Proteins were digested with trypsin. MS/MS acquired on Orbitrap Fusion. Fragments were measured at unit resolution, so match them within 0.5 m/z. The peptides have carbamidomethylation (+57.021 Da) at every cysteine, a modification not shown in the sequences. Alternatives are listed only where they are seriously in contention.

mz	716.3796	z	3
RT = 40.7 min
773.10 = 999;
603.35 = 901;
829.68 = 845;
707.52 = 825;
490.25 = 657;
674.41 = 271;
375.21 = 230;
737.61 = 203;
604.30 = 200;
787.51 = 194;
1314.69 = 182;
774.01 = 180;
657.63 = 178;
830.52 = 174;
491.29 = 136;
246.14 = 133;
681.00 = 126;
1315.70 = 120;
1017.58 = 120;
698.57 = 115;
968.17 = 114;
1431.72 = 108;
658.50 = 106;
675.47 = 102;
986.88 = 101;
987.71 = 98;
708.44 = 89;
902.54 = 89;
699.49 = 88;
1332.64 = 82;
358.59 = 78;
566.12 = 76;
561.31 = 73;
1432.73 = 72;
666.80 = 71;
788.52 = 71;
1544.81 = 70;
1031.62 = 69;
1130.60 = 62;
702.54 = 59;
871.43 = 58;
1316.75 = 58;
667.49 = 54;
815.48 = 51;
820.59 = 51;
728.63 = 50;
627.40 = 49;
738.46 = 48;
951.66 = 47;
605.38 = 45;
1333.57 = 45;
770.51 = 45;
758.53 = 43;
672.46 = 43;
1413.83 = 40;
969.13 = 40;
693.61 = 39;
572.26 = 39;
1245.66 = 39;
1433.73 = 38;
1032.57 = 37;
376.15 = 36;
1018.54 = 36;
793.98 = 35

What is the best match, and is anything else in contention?
VLNYAIIDEVDSVLIDEAR (99%)

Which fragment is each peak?
246.14 -> y2; 375.21 -> y3; 603.35 -> y5; 815.48 -> y7; 1017.58 -> y9; 681.00 -> y12 2+; 737.61 -> y13 2+; 793.98 -> y14 2+; 968.17 -> y17 2+; 561.31 -> b5; 674.41 -> b6; 787.51 -> b7; 1031.62 -> b9; 1130.60 -> b10; 1332.64 -> b12; 666.80 -> b12 2+; 1431.72 -> b13; 1544.81 -> b14; 773.10 -> b14 2+; 951.66 -> b17 2+; 986.88 -> b18 2+; 770.51 -> b7-NH3; 1314.69 -> b12-H2O; 1413.83 -> b13-H2O; 707.52 -> b13-H2O 2+; 490.25 -> y4 or b4; 829.68 -> y15 2+ or b15 2+; 902.54 -> y8 or b8; 376.15 -> y3 isotope; 604.30 -> y5 isotope; 675.47 -> b6 isotope; 788.52 -> b7 isotope; 1018.54 -> y9 isotope; 1032.57 -> b9 isotope; 1315.70 -> b12-H2O isotope; 1333.57 -> b12 isotope; 1432.73 -> b13 isotope